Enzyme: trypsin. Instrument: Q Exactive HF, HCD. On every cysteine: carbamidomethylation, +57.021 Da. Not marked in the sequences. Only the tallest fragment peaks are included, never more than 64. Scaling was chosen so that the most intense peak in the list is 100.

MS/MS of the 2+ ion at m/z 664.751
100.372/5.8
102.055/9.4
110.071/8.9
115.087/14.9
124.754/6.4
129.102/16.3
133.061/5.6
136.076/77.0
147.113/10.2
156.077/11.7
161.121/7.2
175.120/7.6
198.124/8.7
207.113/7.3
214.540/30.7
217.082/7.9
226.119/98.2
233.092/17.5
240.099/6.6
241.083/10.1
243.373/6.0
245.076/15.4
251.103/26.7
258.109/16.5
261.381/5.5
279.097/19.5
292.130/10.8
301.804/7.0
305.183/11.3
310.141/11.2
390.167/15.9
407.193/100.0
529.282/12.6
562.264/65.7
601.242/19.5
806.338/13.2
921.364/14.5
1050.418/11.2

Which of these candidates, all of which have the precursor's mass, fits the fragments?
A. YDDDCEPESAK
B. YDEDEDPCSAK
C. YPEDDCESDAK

YDEDEDPCSAK, listed as B.

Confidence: 99%
Peak labels: E immonium at 102.055; y1-H2O at 129.102; Y immonium at 136.076; y1 at 147.113; a2 at 251.103; b2 at 279.097; y3 at 305.183; y5 at 562.264; y7 at 806.338; y8 at 921.364; y9 at 1050.418